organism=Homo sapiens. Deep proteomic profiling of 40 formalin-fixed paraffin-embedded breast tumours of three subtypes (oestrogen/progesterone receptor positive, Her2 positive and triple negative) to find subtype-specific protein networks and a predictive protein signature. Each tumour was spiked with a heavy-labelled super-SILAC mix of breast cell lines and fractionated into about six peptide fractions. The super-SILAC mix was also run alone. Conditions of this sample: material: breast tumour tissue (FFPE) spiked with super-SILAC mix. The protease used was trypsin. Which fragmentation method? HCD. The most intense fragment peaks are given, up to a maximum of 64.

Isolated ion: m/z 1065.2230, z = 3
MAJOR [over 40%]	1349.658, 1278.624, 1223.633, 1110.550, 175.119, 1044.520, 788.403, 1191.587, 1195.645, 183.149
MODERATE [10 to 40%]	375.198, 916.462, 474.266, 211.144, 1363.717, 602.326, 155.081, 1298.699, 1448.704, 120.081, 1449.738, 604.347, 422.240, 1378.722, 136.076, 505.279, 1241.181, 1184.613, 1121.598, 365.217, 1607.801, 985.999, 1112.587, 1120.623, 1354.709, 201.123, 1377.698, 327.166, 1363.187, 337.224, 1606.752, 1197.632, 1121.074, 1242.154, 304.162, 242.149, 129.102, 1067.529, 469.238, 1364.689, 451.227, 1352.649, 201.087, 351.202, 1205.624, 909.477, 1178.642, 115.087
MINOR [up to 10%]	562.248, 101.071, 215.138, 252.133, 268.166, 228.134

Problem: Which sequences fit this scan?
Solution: SGGGPLEDLQRLPGPLGTVASFQQWQVAER
Confidence: 99%

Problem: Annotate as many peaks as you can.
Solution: 175.119: y1+ | 304.162: y2+ | 375.198: y3+ | 474.266: y4+ | 602.326: y5+ | 788.403: y6+ | 916.462: y7+ | 1044.520: y8+ | 1191.587: y9+ | 1278.624: y10+ | 1349.658: y11+ | 985.999: y18++ | 1184.613: y21++ | 1241.181: y22++ | 1298.699: y23++ | 1363.187: y24++ | 469.238: b6+ | 1110.550: b11+ | 1223.633: b12+ | 1377.698: b14+ | 451.227: b6-H2O+ | 1205.624: b12-H2O+ | 1195.645: a12+ | 155.081: internal GP | 183.149: internal PL-CO | 201.087: internal AE | 201.123: internal TV | 211.144: internal PL | 228.134: internal QV | 242.149: internal LQ | 252.133: internal PGP | 268.166: internal GPL | 365.217: internal LPGP | 422.240: internal PGPLG | 101.071: imm Q | 120.081: imm F

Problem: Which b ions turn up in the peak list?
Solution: b6, b11, b12 and b14.

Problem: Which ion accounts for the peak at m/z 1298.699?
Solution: At m/z 1298.699: y23++, corresponding to the last 23 residues (DLQRLPGPLGTVASFQQWQVAER), charge 2+.

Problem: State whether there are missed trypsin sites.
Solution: 1, after R11.